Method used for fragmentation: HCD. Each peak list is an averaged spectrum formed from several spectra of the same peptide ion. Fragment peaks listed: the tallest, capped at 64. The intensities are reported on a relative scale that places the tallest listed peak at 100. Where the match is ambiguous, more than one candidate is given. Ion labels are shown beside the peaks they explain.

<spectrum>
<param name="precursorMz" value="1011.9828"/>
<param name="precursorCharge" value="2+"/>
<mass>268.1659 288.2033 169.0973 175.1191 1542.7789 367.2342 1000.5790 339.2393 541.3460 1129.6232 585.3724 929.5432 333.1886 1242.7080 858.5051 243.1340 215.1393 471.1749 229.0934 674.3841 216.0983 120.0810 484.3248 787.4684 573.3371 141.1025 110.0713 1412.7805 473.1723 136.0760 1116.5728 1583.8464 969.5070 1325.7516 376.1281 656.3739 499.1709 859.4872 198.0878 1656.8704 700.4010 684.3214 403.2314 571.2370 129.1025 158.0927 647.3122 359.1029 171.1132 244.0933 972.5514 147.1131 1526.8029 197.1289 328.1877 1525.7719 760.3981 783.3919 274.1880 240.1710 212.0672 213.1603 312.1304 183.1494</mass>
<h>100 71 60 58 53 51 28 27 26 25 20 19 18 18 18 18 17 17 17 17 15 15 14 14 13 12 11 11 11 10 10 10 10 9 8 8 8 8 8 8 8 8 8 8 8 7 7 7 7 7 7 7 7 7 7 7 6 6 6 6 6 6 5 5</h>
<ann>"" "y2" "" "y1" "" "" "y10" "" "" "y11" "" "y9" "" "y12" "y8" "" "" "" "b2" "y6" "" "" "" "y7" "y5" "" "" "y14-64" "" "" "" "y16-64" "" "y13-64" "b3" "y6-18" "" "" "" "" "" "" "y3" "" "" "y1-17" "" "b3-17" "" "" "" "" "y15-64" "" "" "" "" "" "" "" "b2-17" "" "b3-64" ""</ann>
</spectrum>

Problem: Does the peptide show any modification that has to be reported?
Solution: Yes; oxidation on M3 and oxidation on M7.

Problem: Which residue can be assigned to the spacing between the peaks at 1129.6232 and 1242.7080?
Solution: The gap equals 113.0848 and corresponds to leucine or isoleucine (L/I), which has a residue mass of 113.0841.

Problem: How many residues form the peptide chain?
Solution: A total of 19 residues.

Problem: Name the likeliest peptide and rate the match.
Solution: {"NNM[Oxidation]GNSM[Oxidation]LEAAALTGLDLR": "very strong, 99%"}

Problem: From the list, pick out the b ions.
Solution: b2 and b3.

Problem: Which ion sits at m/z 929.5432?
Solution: Assignment for m/z 929.5432: y9, i.e. the last 9 residues (AALTGLDLR), charge 1+.

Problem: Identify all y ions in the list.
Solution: y1, y2, y3, y5, y6, y7, y8, y9, y10, y11 and y12.